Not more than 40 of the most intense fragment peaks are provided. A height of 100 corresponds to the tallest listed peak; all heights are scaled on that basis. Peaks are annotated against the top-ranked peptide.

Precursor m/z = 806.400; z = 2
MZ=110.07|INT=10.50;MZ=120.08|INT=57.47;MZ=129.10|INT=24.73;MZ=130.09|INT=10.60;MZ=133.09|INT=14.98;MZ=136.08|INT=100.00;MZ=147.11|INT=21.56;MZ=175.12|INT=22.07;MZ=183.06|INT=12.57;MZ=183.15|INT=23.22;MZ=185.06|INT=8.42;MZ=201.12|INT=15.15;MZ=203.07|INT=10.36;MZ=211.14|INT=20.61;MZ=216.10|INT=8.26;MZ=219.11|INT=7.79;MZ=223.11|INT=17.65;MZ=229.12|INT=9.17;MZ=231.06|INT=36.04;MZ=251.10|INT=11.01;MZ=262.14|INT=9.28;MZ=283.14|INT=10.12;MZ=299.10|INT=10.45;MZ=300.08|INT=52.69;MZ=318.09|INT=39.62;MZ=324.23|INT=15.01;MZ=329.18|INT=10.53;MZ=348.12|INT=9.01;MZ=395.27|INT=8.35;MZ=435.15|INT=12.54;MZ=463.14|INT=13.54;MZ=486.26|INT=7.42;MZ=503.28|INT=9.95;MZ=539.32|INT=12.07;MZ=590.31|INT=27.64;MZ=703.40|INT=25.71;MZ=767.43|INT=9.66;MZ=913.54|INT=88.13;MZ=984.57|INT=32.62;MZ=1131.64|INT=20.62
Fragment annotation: imm(F) (120.08) | y1-18 (129.10) | y1-17 (130.09) | imm(Y) (136.08) | y1 (147.11) | internal-PI-28 (183.15) | internal-LS (201.12) | a2 (203.07) | internal-PI (211.14) | internal-SQ (216.10) | internal-FA (219.11) | internal-SY-28 (223.11) | internal-LD (229.12) | b2 (231.06) | internal-SY (251.10) | y2 (262.14) | b3-18 (300.08) | b3 (318.09) | internal-PIL (324.23) | internal-LSQ (329.18) | internal-APIL (395.27) | b4-18 (463.14) | y4-17 (486.26) | y4 (503.28) | internal-PILSQ (539.32) | y5 (590.31) | y6 (703.40) | y8 (913.54) | y9 (984.57) | y10 (1131.64)
Top candidate: N(+0.98)DSYFAPILSQLDK
Certainty: secure, 98%
Molecular formula: C73H110N16O25 | Calculated mass: 1610.7828 Da | Matched intensity: 86% | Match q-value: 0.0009 | Measured neutral mass: 1610.785 Da | Order not fixed by the main ion series: N1-D2, P7-I8, Q11-L12

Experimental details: Species listed for the study: Spodoptera frugiperda and Trichoplusia ni. Experimental condition: strain: Sf21; material: cells; extract: tryptic peptides, high pH reversed-phase prefractionated; method: MaxQuant Andromeda peak list, HCD FTMS. Proteins were cut into peptides with trypsin. Fragment peaks have been charge-reduced to 1+ wherever their charge could be determined.